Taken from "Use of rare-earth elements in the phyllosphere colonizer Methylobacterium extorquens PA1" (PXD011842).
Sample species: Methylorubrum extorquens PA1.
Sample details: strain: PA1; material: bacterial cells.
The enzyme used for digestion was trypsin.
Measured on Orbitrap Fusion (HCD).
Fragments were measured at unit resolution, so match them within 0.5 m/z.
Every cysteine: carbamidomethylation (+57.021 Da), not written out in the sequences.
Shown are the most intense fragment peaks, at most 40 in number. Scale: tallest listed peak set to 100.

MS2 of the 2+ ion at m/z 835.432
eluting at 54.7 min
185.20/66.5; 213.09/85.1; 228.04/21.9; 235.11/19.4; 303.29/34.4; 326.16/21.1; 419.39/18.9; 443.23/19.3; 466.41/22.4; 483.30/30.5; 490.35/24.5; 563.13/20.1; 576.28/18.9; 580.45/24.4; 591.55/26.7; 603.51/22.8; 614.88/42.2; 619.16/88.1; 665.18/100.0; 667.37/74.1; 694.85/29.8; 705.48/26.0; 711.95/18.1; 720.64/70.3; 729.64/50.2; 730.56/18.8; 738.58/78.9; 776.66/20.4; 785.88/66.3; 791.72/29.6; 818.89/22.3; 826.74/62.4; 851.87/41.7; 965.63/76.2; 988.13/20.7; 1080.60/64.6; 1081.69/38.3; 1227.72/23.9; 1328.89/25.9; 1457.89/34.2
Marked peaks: y2 +RK at 303.29, y3 +Y at 466.41, y4 +N at 580.45, y5 +S at 667.37, y6 +A at 738.58, y7 +I at 851.87, y8 +N at 965.63, y8^2 at 483.30, y9 +D at 1080.60, y10 +F at 1227.72, y11 +T at 1328.89, y11^2 at 665.18, y12 +E at 1457.89, y12^2 at 729.64, y13^2 +L at 785.88, b2 +VL at 213.09, b4 +ET at 443.23, b6 +FD at 705.48, a2 at 185.20, precursor-H2O^2 at 826.74, y9 iso1 at 1081.69
Candidate sequences:
1. VLETFDNIASNYRK (99%)
Elemental formula: C74H116N20O24 | Monoisotopic mass: 1668.8471 Da | Intensity explained: 65% | Bond coverage: 12 of 13 | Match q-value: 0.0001 | Protein's organism: Methylorubrum extorquens | Precursor neutral mass: 1668.849 Da | Stretches of unproven order: R13-K14